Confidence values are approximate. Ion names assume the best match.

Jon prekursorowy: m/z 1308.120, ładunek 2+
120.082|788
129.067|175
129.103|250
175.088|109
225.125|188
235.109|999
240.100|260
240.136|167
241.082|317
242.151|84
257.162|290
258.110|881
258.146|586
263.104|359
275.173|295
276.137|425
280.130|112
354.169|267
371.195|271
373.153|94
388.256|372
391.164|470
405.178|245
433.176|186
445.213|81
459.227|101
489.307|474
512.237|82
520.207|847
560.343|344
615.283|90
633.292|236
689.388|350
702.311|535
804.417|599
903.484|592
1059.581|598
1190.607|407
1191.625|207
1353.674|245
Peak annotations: y2 (275.173); y3 (388.256); y4 (489.307); y5 (560.343); y6 (689.388); y7 (804.417); y8 (903.484); y10 (1059.581); y11 (1190.607); y12 (1353.674); b2 (263.104); b3 (391.164); b4 (520.207); b5 (633.292); y1-H2O (129.103); y2-H2O (257.162); y2-NH3 (258.146); b3-H2O (373.153); b5-H2O (615.283); b6-H2O (702.311); a2 (235.109); internal-QE-H2O (240.100); internal-LQ (242.151); internal-QE (258.110); internal-FQ (276.137); internal-QEL (371.195); internal-FQE (405.178); Imm-F (120.082)
Candidate sequences:
1) DFQELSLNEDAYMGVVDEATLQK	0.99
Mods: none
Formula: C113H175N27O42S
Theoretical neutral mass: 2614.2109 Da
Explained intensity: 86%
Source protein: Izumo sperm-egg fusion protein 1 (IZUMO1, Q8IYV9)
Species: Homo sapiens
Precursor neutral mass: 2614.225 Da

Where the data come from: Species of origin: Homo sapiens. Proteins were subjected to digestion with trypsin. Fragment ions were generated by HCD.